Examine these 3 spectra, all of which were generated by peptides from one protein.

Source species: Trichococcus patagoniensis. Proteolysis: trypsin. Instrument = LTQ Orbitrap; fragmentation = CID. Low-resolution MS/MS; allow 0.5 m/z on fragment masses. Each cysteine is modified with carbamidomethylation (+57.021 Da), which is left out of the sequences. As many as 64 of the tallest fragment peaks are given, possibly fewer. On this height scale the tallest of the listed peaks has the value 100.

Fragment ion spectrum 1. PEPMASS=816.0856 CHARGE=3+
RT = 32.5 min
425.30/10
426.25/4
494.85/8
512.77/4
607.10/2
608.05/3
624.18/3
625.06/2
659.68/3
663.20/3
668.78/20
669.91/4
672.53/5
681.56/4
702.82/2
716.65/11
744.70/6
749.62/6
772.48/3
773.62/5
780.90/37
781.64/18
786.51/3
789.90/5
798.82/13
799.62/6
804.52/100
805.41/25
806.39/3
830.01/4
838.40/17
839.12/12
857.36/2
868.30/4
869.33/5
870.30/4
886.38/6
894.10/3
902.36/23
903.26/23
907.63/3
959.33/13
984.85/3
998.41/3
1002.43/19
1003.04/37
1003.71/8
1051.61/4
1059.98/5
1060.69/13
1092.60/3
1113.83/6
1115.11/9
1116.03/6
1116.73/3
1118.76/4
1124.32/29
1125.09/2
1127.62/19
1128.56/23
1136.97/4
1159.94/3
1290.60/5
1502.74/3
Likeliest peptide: QAQDSIKDEAIRSGQFFVNHR
Est. probability: 0.99
Interpreted peaks: y12²⁺ (716.65); y13²⁺ (780.90); y14²⁺ (838.40); y15²⁺ (902.36); y16²⁺ (959.33); y19²⁺ (1124.32); b8 (886.38); y19-H2O²⁺ (1115.11); b4-H2O (425.30); b8-NH3 (869.33); b9-NH3 (998.41); b20-H2O²⁺ (1127.62)

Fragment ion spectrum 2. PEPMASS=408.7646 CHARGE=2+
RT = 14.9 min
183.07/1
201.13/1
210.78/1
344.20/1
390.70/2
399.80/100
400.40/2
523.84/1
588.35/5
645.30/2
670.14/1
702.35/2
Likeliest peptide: EVSILKK
Est. probability: 0.99
Interpreted peaks: y5 (588.35); a2 (201.13); parent-H2O²⁺ (399.80)

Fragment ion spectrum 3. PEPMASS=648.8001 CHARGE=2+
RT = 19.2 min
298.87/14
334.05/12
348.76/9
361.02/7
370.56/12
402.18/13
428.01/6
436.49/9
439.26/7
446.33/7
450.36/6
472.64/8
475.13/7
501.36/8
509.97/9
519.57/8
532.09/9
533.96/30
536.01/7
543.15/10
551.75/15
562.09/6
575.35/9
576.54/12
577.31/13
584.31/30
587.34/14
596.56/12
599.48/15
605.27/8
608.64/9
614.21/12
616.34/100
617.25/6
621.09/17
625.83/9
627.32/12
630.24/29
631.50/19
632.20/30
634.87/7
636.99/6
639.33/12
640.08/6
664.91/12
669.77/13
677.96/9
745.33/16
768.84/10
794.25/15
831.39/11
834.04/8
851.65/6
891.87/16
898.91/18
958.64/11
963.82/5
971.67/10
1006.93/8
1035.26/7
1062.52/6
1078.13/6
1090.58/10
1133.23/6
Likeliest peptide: M[Oxidation]ADAFIEGNQGK
Est. probability: 0.99
Interpreted peaks: y4 (446.33); y6 (632.20); y7 (745.33); y11²⁺ (575.35); b3 (334.05); b7 (794.25); y6-H2O (614.21)

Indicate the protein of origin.
Small ribosomal subunit protein uS2 (rpsB, A0A2T5IKB4).

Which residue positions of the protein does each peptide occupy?
QAQDSIKDEAIRSGQFFVNHR (75-95), EVSILKK (133-139), MADAFIEGNQGK (217-228).

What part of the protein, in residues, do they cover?
The protein has 261 residues and they cover 40 of them (15%).